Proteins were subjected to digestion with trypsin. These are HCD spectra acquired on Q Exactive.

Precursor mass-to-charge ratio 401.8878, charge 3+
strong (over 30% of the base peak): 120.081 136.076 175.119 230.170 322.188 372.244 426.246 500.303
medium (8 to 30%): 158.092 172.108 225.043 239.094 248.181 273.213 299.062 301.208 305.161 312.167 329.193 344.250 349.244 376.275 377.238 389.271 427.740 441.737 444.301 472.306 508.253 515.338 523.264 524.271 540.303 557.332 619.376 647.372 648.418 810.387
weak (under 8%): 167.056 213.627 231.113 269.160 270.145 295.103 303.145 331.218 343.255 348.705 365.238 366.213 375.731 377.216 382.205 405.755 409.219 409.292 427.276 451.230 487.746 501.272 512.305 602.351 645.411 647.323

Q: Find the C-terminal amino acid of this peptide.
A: Arginine, i.e. R.

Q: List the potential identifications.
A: (+229.16)-FYRGEFR, probability 99%

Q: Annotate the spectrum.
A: immonium F at 120.081; immonium Y at 136.076; y1-NH3 at 158.092; y1 at 175.119; tag ion at 230.170; y2-NH3 at 305.161; y2 at 322.188; b3++ at 348.705; a1 at 349.244; b4++ at 377.216; b1 at 377.238; b5++ at 441.737; y3 at 451.230; y4 at 508.253; a2 at 512.305; b2 at 540.303; y5-NH3 at 647.323; y6-NH3 at 810.387